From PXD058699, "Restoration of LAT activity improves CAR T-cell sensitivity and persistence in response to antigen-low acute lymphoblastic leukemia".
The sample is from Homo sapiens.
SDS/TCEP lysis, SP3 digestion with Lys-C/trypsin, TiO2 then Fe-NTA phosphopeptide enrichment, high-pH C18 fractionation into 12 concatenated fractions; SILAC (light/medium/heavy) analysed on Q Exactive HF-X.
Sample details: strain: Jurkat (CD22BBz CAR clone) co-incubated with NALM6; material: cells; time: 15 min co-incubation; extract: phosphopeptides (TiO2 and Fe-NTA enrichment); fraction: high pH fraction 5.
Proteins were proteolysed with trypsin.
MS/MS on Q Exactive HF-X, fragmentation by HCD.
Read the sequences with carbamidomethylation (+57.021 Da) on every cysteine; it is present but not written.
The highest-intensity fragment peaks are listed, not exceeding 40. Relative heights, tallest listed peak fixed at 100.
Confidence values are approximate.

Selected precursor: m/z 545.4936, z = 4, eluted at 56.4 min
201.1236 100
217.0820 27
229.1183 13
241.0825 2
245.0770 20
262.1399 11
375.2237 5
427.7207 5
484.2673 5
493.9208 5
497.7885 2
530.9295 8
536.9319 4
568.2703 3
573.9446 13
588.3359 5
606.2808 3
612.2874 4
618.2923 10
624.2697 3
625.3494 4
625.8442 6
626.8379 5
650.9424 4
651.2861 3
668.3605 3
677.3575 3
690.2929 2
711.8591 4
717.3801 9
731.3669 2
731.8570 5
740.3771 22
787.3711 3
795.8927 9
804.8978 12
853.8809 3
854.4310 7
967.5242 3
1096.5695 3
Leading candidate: DLDEEGS[Phospho]EKELHENVLDK (near certain, 99%)
Chemical formula: C87H140N23O40P | Calculated mass: 2177.9366 Da | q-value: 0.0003 | Protein: 17S U2 SnRNP complex component HTATSF1 (HTATSF1, O43719) | Location: 573-590 | Species: Homo sapiens | Measured neutral mass: 2177.945 Da
Ions assigned: 201.1236 = a2 | 217.0820 = internal-DE-CO | 740.3771 = y13-H3PO4++ | 245.0770 = internal-DE | 229.1183 = b2 | 804.8978 = y14-H3PO4++ | 262.1399 = y2 | 717.3801 = y6 | 854.4310 = y7 | 375.2237 = y3 | 484.2673 = y8++ | 427.7207 = y7++ | 588.3359 = y5 | 711.8591 = y12-H3PO4++ | 650.9424 = y16+++ | 967.5242 = y8 | 1096.5695 = y9 | 853.8809 = y14++ | 668.3605 = y11-H2O++ | 677.3575 = y11++